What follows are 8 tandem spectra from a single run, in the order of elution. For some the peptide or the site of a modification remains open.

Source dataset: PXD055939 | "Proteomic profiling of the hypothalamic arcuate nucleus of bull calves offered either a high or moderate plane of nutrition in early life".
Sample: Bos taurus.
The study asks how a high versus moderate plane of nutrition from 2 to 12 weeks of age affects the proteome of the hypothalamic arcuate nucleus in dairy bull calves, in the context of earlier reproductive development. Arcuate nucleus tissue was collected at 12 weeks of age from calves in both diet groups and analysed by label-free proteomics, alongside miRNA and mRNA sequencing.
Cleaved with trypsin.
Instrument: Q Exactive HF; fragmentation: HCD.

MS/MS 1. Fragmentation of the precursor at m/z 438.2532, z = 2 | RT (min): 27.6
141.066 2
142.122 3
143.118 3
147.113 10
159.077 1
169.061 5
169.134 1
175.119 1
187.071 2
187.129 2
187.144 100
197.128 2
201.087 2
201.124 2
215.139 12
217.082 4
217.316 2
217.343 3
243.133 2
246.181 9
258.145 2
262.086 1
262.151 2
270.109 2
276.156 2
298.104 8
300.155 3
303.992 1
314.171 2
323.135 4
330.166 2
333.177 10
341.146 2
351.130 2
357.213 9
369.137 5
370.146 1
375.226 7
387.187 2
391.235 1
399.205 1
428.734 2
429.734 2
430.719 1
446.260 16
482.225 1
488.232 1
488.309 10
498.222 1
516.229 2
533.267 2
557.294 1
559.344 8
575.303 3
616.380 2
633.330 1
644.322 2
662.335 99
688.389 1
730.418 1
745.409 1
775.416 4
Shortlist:
* SEAVLEVK with an M+1 precursor, low
Assigned peaks:
| m/z | ion |
|---|---|
| 147.11 | y1 |
| 217.08 | b2 |
| 246.18 | y2 |
| 270.11 | b3-18 |
| 357.21 | y3-18 |
| 375.23 | y3 |
| 387.19 | b4 |
| 488.31 | y4 |

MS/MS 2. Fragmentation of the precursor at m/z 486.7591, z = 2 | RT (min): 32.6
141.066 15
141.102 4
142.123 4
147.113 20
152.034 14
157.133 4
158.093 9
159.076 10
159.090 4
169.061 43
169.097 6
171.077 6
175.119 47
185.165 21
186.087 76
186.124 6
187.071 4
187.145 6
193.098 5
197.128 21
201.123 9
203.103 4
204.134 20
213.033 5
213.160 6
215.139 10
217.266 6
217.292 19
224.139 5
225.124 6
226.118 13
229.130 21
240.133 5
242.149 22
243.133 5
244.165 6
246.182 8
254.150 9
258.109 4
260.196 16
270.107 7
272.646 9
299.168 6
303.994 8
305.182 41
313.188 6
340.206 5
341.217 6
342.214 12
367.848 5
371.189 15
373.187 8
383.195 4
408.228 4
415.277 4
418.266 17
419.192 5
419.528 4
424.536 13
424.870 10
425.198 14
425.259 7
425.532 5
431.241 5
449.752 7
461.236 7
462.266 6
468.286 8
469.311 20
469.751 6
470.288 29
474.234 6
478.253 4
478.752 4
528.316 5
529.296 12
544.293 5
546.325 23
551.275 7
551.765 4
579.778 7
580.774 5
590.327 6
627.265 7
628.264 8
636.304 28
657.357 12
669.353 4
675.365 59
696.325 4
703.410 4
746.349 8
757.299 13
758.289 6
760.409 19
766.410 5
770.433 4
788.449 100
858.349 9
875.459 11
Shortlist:
* PGDLQLSSR, low
Assigned peaks:
| m/z | ion |
|---|---|
| 158.09 | y1-17 |
| 175.12 | y1 |
| 270.11 | b3 |
| 383.20 | b4 |
| 462.27 | y4 |
| 478.25 | prec-17(2+) |
| 478.75 | prec-17(2+) iso1 |
| 590.33 | y5 |
| 703.41 | y6 |
| 875.46 | y8 |

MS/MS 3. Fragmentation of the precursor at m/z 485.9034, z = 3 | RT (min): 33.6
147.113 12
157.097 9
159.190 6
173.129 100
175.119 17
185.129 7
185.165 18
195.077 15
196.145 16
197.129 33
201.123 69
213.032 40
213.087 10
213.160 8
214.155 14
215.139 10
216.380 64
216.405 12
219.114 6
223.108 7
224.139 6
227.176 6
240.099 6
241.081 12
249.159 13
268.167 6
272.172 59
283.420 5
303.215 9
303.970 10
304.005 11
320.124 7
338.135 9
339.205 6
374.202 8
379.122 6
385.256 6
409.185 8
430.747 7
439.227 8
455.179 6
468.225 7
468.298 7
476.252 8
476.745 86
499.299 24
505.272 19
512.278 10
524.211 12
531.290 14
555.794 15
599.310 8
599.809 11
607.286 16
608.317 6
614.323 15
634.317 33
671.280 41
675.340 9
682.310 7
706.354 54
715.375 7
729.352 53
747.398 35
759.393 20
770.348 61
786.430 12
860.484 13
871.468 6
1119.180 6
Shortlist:
* EESSYILESN(+0.98)RK, high
Molecular formula: C61H98N16O25
Precursor mass error: -0.4 ppm
Explained intensity: 14%
Residues the ladder does not order: S9-N10
Assigned peaks:
| m/z | ion |
|---|---|
| 147.11 | y1 |
| 241.08 | b2-18 |
| 303.22 | y2 |
| 374.20 | y6(2+) |
| 430.75 | y7(2+) |
| 505.27 | y4 |
| 512.28 | y8(2+) |
| 555.79 | y9(2+) |
| 599.31 | y10(2+) |
| 634.32 | y5 |
| 747.40 | y6 |
| 860.48 | y7 |

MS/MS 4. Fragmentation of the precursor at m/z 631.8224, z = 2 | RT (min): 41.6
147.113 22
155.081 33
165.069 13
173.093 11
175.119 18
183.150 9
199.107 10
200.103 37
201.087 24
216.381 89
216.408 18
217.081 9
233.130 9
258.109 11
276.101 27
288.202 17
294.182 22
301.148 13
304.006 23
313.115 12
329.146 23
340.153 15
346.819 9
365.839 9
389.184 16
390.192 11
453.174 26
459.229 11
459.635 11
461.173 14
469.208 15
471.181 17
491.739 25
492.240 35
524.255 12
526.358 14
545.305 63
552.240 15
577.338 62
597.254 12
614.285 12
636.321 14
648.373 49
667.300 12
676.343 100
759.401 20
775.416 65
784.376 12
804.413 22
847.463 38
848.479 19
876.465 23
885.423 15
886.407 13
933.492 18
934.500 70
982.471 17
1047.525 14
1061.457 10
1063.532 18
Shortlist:
* AGAESAQAPSVFK, very high
Molecular formula: C55H87N15O19
Precursor mass error: -0.0 ppm
Explained intensity: 26%
Residues the ladder does not order: A1-A3, A6-Q7, P9-V11
Assigned peaks:
| m/z | ion |
|---|---|
| 147.11 | y1 |
| 200.10 | b3 |
| 258.11 | internal-GAE |
| 294.18 | y2 |
| 329.15 | b4 |
| 469.21 | b6-18 |
| 577.34 | y5 |
| 648.37 | y6 |
| 759.40 | y7-17 |
| 847.46 | y8 |
| 934.50 | y9 |

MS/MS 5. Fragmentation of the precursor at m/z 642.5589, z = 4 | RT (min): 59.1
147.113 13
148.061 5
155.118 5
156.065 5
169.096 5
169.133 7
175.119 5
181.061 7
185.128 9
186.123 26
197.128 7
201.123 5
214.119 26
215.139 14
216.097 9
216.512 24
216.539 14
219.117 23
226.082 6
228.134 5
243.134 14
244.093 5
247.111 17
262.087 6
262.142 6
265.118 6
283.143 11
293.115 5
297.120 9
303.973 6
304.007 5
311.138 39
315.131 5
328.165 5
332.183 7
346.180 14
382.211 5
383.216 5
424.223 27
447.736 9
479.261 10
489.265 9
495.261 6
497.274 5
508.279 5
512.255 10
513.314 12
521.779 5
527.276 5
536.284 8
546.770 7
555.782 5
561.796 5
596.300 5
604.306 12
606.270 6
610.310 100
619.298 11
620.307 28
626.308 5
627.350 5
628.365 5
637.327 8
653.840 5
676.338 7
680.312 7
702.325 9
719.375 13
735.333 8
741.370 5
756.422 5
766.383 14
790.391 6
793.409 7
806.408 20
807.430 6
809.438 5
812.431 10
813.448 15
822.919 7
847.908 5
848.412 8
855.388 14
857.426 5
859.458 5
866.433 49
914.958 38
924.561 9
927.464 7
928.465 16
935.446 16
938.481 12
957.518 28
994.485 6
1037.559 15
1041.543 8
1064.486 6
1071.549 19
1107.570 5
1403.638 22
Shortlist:
* ENALVQM(+15.99)ADGSQAQLAMSHLNGHK with an M+1 precursor, low
* ENALVQM(+15.99)ADGSQ(+0.98)AQLAMSHLNGHK, very low
Either deamidation, or the instrument picked a heavier isotope.
Assigned peaks, assuming the first:
| m/z | ion |
|---|---|
| 147.11 | y1 |
| 216.10 | a2 |
| 226.08 | b2-18 |
| 244.09 | b2 |
| 297.12 | b3-18 |
| 315.13 | b3 |
| 527.28 | b5 |
| 626.31 | prec-64(4+) |
| 637.33 | b6-18 |
| 653.84 | y12(2+) |
| 855.39 | b8-18 |
| 994.49 | y9 |
| 1107.57 | y10 |

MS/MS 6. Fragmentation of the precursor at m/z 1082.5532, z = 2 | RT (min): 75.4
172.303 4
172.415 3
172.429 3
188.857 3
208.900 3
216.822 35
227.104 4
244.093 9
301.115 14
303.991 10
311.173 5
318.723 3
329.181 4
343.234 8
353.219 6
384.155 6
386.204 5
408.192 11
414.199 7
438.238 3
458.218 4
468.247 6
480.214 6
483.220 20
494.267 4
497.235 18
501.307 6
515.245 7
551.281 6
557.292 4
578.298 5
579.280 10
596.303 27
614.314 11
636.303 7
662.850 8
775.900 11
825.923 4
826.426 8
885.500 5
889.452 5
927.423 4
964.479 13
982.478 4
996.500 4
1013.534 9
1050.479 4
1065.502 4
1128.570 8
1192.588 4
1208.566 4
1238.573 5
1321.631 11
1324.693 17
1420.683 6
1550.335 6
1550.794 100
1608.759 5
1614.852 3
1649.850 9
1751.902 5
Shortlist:
* DQGLTVPEPVDQGPMVSAPVK, moderate
Assigned peaks:
| m/z | ion |
|---|---|
| 227.10 | internal-PE |
| 244.09 | b2 |
| 301.12 | b3 |
| 343.23 | y3 |
| 386.20 | a4 |
| 414.20 | b4 |
| 497.24 | b5-18 |
| 501.31 | y5 |
| 515.25 | b5 |
| 596.30 | b6-18 |
| 614.31 | b6 |
| 662.85 | y13(2+) |
| 775.90 | y15(2+) |
| 1013.53 | y10 |
| 1128.57 | y11 |
| 1324.69 | y13 |
| 1550.79 | y15 |
| 1649.85 | y16 |

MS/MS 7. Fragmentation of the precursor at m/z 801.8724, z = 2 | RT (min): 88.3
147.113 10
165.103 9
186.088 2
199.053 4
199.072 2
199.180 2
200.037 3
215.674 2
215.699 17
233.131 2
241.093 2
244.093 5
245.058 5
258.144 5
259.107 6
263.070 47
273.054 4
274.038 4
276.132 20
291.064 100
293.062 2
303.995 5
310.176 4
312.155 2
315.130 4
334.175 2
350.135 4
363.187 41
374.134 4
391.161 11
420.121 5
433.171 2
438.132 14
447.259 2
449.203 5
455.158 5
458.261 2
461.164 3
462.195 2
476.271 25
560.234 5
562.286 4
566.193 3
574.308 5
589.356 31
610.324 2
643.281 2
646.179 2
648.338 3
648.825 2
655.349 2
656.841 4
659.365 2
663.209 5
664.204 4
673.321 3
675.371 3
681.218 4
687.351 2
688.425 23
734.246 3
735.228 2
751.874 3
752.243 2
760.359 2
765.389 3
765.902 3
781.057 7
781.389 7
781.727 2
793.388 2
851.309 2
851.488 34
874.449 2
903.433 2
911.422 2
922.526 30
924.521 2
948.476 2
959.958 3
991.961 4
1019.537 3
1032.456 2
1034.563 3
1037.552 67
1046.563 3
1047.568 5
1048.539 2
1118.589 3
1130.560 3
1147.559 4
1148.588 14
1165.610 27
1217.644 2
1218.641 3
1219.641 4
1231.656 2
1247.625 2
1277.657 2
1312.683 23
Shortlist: none found

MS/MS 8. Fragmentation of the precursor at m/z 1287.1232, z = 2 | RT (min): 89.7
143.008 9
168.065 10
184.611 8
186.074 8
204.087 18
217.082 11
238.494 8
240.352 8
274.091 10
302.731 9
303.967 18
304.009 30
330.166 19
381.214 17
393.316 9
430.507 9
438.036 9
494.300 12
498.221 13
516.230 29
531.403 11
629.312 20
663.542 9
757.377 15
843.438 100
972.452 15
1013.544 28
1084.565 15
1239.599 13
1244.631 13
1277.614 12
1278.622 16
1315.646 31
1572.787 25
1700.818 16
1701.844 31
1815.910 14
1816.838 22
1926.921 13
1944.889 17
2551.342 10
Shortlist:
* SEIADIQDGAGSLAC(+57.02)AGLPHDLSFK with an M+1 precursor, very high
Molecular formula: C110H174N30O39S
Explained intensity: 51%
Residues the ladder does not order: S1-E2, A4-D5, D8-A10, G11-L13, A14-A16, G17-L18, P19-D21, S23-K25
Assigned peaks:
| m/z | ion |
|---|---|
| 217.08 | b2 |
| 330.17 | b3 |
| 381.21 | y3 |
| 494.30 | y4 |
| 498.22 | b5-18 |
| 516.23 | b5 |
| 629.31 | b6 |
| 757.38 | b7 |
| 843.44 | y7 |
| 1013.54 | y9 |
| 1239.60 | b13-18 |
| 1277.61 | prec-18(2+) |
| 1315.65 | y12 |
| 1572.79 | y15 |
| 1926.92 | y19-17 |